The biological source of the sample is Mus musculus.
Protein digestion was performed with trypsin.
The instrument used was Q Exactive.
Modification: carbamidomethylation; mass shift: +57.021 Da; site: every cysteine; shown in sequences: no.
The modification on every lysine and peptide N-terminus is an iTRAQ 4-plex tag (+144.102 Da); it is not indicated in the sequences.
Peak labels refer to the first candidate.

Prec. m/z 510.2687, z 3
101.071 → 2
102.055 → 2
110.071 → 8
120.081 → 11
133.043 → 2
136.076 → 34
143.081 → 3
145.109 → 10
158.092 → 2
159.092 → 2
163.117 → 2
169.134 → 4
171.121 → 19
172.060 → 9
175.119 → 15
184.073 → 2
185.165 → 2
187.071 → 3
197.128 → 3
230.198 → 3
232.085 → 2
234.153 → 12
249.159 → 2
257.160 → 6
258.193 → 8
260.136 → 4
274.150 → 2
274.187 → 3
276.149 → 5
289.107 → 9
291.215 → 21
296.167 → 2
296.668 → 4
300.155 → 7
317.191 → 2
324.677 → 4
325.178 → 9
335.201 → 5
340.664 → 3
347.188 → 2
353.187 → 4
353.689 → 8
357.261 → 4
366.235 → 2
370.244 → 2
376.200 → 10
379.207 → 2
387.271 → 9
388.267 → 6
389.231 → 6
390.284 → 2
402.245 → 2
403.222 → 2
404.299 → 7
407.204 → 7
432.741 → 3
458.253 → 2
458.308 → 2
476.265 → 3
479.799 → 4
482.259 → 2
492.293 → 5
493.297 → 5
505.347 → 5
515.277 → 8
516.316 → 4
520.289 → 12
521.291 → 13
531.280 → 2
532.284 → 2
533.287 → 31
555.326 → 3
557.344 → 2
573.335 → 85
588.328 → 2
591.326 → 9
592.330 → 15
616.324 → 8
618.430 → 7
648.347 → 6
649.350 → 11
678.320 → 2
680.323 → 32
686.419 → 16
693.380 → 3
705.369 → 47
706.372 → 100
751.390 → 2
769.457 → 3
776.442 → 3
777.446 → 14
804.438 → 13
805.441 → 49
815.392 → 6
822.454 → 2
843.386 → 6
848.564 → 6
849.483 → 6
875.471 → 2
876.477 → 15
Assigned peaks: y_1 +R (175.12), y_2 +V (274.19), y_3 +I (387.27), y_4 +E (516.32), y_5 +G (573.34), y_6 +L (686.42), y_7 +Y (849.48), b_1 +M (276.15), b_2 +I (389.23), b_3 +S (476.27), b_4 +G (533.29), b_5 +M[Oxidation] (680.32), b_6 +Y (843.39), y_1-NH3 (158.09), y_2-NH3 (257.16), y_3-NH3 (370.24), y_5-H2O (555.33), y_6-NH3++ (335.20), b_3-H2O (458.25), b_4-H2O (515.28), b_5-CH4SO (616.32), a_6 (815.39), int LGE (300.16), imm E (102.06), imm Y (136.08), tag ion (145.11)
ID: MISGM[Oxidation]YLGEIVR
Chance of being right: 99%
Modified residues: oxidation on M5; Chemical formula: C64[13C]3H113N16[15N]O19S2; Monoisotopic mass: 1527.7911 Da; Observed mass: 1527.784 Da